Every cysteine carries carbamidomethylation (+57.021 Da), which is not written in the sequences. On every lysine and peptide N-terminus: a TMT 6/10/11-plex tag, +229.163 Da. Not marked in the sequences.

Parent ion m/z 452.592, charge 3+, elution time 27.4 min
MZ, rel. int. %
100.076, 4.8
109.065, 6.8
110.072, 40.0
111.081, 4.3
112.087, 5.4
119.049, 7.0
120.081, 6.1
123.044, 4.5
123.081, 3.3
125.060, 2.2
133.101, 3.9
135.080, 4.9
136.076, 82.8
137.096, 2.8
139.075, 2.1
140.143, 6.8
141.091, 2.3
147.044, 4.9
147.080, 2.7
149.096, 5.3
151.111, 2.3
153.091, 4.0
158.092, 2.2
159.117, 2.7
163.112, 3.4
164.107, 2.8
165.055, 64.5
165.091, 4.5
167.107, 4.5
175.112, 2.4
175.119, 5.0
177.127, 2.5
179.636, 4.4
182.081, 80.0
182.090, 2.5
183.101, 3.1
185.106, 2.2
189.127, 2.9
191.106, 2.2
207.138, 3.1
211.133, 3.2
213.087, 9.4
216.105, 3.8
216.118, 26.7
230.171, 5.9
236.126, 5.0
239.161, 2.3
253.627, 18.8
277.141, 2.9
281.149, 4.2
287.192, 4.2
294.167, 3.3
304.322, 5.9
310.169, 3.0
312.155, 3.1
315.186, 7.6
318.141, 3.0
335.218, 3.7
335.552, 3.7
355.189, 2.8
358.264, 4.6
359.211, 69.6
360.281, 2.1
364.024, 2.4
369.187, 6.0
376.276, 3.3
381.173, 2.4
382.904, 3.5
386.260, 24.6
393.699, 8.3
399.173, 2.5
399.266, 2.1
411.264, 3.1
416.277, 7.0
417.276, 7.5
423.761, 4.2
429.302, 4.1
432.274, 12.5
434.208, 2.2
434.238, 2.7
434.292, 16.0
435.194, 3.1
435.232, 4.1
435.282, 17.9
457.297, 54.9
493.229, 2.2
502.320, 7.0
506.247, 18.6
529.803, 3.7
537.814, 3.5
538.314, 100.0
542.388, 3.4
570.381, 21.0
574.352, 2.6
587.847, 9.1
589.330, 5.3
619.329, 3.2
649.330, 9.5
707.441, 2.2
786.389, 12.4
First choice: GVALHRPDVY (0.99)
Modifications: only the fixed ones | Elemental formula: C59[13C]4H99N16[15N]O16 | Calculated monoisotopic mass: 1354.7560 Da | Matched intensity: 54% | Backbone bonds with an ion: 8 of 9 | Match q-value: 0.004 | Measured neutral mass: 1354.754 Da
Peaks accounted for: y1 = 182.081; y2 = 281.149; y4 = 493.229; y5 = 649.330; y6 = 786.389; y6++ = 393.699; b1 = 287.192; b2 = 386.260; b3 = 457.297; b4 = 570.381; b5 = 707.441; b6++ = 432.274; b8++ = 538.314; b9++ = 587.847; b6-NH3++ = 423.761; b8-NH3++ = 529.803; a2 = 358.264; a3 = 429.302; a4 = 542.388; PD internal = 213.087; HR internal = 294.167; PDV internal = 312.155; RPD internal = 369.187; HRPD internal = 506.247; imm(H) = 110.072; imm(R-NH3) = 112.087; imm(Y) = 136.076; whole tag = 230.171

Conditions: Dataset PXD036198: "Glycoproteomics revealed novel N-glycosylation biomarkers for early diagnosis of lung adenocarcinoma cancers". The sample was taken from Homo sapiens. The enzyme used for digestion was trypsin. Setup: Q Exactive HF, HCD.